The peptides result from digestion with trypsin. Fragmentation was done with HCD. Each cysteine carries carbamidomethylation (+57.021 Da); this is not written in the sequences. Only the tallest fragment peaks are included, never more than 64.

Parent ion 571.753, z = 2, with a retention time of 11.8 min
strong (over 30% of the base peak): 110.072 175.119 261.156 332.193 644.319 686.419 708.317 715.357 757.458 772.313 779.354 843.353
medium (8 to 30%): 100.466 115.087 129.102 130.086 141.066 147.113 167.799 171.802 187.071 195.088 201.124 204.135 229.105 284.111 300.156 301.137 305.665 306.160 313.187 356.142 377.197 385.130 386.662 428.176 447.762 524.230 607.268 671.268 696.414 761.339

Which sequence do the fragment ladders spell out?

The 2+ precursor ion, m/z 571.753, has neutral mass 1141.491 Da.

y-ion ladder, read starting at the C-terminus, from H2O plus a proton (19.018):
y1 175.119: +156.101 = R
y2 306.160: +131.041 = M
y3 377.197: +71.037 = A
y4 524.230: +147.033 = M(+15.99)
y5 671.268: +147.038 = M(+15.99)
y6 772.313: +101.045 = T
y7 843.353: +71.040 = A
Delta (MH+ - last y): 299.15 = a gap consistent with L/I + W

b ions read from the N-terminal end; the starting point is a proton (1.007):
b? 187.071: +186.064 = a gap consistent with W, or A + D, or E + G
b? 300.156: +113.085 = L/I

These steps get as far as {186.064}LATM[+15.9949]M[+15.9949]AMR, leaving the gaps open. Read L as L or I.

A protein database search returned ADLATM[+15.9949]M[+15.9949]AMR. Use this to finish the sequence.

186.064 Da is AD, whose residues add up to 186.064.
The whole peptide comes to 1141.493 Da, against 1141.491 measured.

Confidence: 98%
Peak annotations: 175.119 is y1, 187.071 is b2, 300.156 is b3, 306.160 is y2, 377.197 is y3, 386.662 is y6²⁺, 524.230 is y4, 607.268 is y5-CH4SO, 671.268 is y5, 708.317 is y6-CH4SO, 772.313 is y6, 779.354 is y7-CH4SO, 843.353 is y7